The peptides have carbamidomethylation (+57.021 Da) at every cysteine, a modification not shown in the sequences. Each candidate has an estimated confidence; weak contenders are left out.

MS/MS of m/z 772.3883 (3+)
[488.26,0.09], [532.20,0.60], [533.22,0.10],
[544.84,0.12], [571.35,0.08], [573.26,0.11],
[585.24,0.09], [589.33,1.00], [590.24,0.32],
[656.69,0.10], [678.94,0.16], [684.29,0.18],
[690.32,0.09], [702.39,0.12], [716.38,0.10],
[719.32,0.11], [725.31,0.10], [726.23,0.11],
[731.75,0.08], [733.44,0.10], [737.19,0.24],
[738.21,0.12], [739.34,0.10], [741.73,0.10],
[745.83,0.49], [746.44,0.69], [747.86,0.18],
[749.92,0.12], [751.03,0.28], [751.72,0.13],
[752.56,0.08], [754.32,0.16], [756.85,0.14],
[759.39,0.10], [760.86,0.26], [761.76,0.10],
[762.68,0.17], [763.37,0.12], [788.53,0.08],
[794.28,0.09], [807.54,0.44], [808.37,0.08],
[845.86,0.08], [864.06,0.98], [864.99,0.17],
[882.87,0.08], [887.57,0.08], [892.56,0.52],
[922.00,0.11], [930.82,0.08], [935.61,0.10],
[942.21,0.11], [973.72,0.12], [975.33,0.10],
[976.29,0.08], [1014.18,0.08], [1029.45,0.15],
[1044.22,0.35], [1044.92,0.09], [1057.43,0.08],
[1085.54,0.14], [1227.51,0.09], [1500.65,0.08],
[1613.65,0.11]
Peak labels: {"y(6)": 532.20, "y(7) +G": 589.33, "y(8) +I": 702.39, "y(10) +CI": 975.33, "y(10) 2+": 488.26, "y(11) 2+ +I": 544.84, "y(15) 2+": 751.72, "y(18) 2+ +EVE": 930.82, "y(20) 2+ +NL": 1044.22, "b(5)": 585.24, "b(6) +V": 684.29, "b(11)": 1227.51, "b(13) +IC": 1500.65, "b(13) 2+": 751.03, "b(14) +I": 1613.65, "b(14) 2+": 807.54, "b(15) 2+ +I": 864.06, "b(16) 2+ +G": 892.56, "y(7)-H2O": 571.35, "y(6) isotope": 533.22, "y(7) isotope": 590.24}
Top candidate: DINLEVEEGEVICIIGPSGSGK, 99%
PTMs: only the fixed ones; Theoretical neutral mass: 2314.1362 Da; Precursor error: +2.9 ppm; Explained intensity: 50%; Bond coverage: 11 of 21; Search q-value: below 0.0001; Stretches of unproven order: D1-I2, N3-L4, E8-V11, P17-K22

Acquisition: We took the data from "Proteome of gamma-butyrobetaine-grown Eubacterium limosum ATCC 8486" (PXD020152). The sample was sourced from Eubacterium limosum. Conditions of this sample: strain: ATCC 8486; genome: CP019962.1; material: cells; treatment: gamma-butyrobetaine as growth substrate; dose: 50 mM; medium: defined anaerobic low salt medium. The enzyme used for digestion was trypsin. Acquisition was done on Orbitrap Fusion. Fragments were measured at unit resolution, so match them within 0.5 m/z.